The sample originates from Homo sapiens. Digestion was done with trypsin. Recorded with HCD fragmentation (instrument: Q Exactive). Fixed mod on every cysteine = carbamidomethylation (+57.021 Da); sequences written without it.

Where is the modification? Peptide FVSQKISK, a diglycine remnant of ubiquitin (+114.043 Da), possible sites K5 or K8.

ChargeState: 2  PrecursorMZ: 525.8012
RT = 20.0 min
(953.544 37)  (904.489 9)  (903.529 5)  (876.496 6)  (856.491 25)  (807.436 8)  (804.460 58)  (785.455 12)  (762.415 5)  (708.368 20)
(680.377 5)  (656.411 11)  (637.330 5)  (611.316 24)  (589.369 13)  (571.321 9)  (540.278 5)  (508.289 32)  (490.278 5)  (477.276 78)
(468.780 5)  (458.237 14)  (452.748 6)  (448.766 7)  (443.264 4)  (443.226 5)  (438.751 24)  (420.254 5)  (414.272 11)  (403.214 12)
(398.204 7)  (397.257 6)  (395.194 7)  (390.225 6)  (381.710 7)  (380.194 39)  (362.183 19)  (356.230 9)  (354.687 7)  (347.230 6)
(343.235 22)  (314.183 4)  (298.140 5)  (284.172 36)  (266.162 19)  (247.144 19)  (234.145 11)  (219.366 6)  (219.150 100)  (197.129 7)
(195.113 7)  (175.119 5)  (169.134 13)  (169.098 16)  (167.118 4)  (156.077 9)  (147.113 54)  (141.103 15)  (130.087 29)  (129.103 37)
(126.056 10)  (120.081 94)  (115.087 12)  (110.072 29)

Site: K5. Peptide: FVSQK(gg)ISK. Putting the modification on K5 matches y1 at 147.113, y2 at 234.145 and b7 at 904.489; putting it on K8 does not.

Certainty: confident
Peaks accounted for:
120.081  imm. F
129.103  y1-H2O
130.087  y1-NH3
147.113  y1
219.150  a2
234.145  y2
247.144  b2
347.230  y3
443.264  y7-H2O++
452.748  b7++
458.237  internal SQK(gg)
571.321  internal SQK(gg)I
589.369  y4
804.460  y6
876.496  a7
903.529  y7
904.489  b7